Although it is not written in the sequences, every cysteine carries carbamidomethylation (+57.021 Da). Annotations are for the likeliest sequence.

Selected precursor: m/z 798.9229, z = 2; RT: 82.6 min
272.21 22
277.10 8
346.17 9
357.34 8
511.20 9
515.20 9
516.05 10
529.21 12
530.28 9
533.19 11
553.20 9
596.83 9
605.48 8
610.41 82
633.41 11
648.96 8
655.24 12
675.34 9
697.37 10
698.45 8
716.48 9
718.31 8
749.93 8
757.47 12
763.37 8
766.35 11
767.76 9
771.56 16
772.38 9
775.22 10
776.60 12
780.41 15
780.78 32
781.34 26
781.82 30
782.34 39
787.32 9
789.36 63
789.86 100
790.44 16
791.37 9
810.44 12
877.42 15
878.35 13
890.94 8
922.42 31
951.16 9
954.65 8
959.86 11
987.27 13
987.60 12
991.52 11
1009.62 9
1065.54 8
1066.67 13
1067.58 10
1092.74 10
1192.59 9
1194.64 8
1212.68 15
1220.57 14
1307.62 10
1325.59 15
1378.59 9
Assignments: 272.21 (y2) | 610.41 (y5) | 810.44 (y7) | 1009.62 (y9) | 763.37 (y14^2) | 716.48 (b7) | 787.32 (b8) | 987.60 (b10) | 1212.68 (b12) | 1325.59 (b13) | 991.52 (y9-H2O) | 1066.67 (b11-H2O) | 1307.62 (b13-H2O) | 1194.64 (y11 or b12-H2O) | 789.86 (precursor-H2O^2)
Call: APFSGQQASLPQIPR (secure, 99%)
Mods: none | Calculated monoisotopic mass: 1595.8420 Da | Precursor mass error: -6.7 ppm | Backbone bonds with an ion: 7 of 14 | Taxon: Prymnesium parvum | Stretches of unproven order: P2-Q6, S9-L10, P11-Q12, P14-R15

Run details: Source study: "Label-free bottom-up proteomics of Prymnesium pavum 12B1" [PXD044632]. Sample organism: Prymnesium parvum. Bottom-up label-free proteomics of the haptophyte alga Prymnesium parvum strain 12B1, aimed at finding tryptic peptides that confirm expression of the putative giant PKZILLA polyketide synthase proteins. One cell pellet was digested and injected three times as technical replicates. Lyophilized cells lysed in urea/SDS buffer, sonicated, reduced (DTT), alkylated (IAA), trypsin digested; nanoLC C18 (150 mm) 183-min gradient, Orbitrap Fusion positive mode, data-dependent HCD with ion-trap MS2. Recorded for this sample: strain: 12B1; material: lyophilized cell pellet; extract: tryptic peptides (urea/SDS lysate). Digestion enzyme: trypsin. Fragmentation: CID; instrument: Orbitrap Fusion. Expect fragment mass errors of up to 0.5 m/z.